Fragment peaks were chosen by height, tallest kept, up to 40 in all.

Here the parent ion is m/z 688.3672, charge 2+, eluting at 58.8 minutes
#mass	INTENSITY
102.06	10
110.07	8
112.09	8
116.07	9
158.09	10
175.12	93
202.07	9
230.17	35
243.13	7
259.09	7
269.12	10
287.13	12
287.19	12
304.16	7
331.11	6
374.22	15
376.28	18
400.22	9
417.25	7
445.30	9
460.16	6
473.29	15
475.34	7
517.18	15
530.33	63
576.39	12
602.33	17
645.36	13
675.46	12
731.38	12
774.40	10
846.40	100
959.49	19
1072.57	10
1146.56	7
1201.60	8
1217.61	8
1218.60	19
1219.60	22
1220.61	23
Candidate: (tmt)-GSVEEDILER
Confidence: near certain, 99%
Modifications: a TMT 6/10/11-plex tag on the N-terminus
Elemental formula: C55[13C]4H99N14[15N]O22
Mass error: +0.4 ppm
Intensity explained: 73%
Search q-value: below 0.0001
Fragment assignments: 846.40 = b6+ | 175.12 = y1+ | 530.33 = y4+ | 230.17 = cleaved tag | 959.49 = b7+ | 602.33 = b4+ | 374.22 = b2+ | 473.29 = b3+ | 645.36 = y5+ | 287.13 = y2-NH3+ | 287.19 = b1+ | 731.38 = b5+ | 1072.57 = b8+ | 102.06 = E immonium | 158.09 = y1-NH3+ | 774.40 = y6+ | 400.22 = y3-NH3+ | 445.30 = a3+ | 112.09 = R-NH3 immonium | 1201.60 = b9+ | 259.09 = internal EE | 304.16 = y2+ | 417.25 = y3+ | 243.13 = internal LE

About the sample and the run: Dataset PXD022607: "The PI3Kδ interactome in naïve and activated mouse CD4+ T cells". Sample source (organism): Mus musculus. The sample: material: CD4+ T cell blasts; extract: streptavidin affinity purification; mixed: p110δ-AviTag vs control pull-down, unstimulated vs TCR-stimulated. Enzyme: trypsin. The mass spectrometer used was Q Exactive Plus, with HCD as the fragmentation method.